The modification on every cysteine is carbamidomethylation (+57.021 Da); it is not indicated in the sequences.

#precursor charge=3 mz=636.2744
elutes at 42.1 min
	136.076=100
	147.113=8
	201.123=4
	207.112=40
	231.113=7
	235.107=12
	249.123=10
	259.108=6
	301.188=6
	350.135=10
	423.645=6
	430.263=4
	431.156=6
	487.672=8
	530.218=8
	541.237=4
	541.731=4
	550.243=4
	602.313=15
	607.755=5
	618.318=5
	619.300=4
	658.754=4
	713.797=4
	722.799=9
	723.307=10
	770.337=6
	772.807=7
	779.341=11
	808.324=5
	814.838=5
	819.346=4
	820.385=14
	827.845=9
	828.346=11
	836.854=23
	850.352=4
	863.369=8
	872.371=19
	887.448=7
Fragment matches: none made
First choice: unidentified
Precursor neutral mass: 1905.801 Da

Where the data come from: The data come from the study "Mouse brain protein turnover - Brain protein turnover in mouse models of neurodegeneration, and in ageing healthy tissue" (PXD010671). The sample was obtained from Mus musculus. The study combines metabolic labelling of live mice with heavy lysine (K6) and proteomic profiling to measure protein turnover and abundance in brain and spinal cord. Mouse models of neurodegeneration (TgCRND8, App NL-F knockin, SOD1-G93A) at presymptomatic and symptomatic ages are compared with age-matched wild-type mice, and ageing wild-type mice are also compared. Conditions of this sample: medium: heavy lysine (13C6-lysine) diet. Cleavage enzyme: trypsin. MS instrument: Q Exactive | fragmentation: HCD.